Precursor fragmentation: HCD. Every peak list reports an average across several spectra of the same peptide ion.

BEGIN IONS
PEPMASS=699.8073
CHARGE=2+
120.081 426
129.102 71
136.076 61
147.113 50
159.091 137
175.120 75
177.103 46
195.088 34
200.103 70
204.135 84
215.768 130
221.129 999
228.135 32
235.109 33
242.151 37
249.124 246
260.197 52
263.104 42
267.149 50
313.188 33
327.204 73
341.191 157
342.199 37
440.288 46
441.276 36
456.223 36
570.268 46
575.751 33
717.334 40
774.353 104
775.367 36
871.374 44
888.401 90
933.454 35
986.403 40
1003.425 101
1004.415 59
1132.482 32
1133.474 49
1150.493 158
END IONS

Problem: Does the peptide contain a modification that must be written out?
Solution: Negative.

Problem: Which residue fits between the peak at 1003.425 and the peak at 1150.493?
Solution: Between the peaks lies a gap of 147.068, matching phenylalanine (F), for which the residue mass is 147.068.

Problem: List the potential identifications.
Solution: {"TFFDNGFNDHGK": 0.99}

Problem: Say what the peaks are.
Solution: F immonium = 120.081, y1-H2O = 129.102, y1 = 147.113, int(HG) = 195.088, y2 = 204.135, a2 = 221.129, int(FD-CO) = 235.109, b2 = 249.124, int(FD) = 263.104, y3 = 341.191, y3 isotope = 342.199, y4 = 456.223, y5 = 570.268, y10^2 = 575.751, y6 = 717.334, y7 = 774.353, y7 isotope = 775.367, y8-NH3 = 871.374, y8 = 888.401, y9-NH3 = 986.403, y9 = 1003.425, y9 isotope = 1004.415, y10-H2O = 1132.482, y10-NH3 = 1133.474, y10 = 1150.493

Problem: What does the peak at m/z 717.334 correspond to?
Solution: m/z 717.334 corresponds to y6, i.e. the last 6 residues (FNDHGK), charge 1+.

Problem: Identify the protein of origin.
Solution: Outer membrane protein W (ompW, P0A915), residues 129 to 140.

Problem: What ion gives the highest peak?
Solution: m/z 221.129 is labelled a2, which refers to the first 2 residues (TF), charge 1+, minus CO.

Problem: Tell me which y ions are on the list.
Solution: y1, y2, y3, y4, y5, y6, y7, y8, y9 and y10.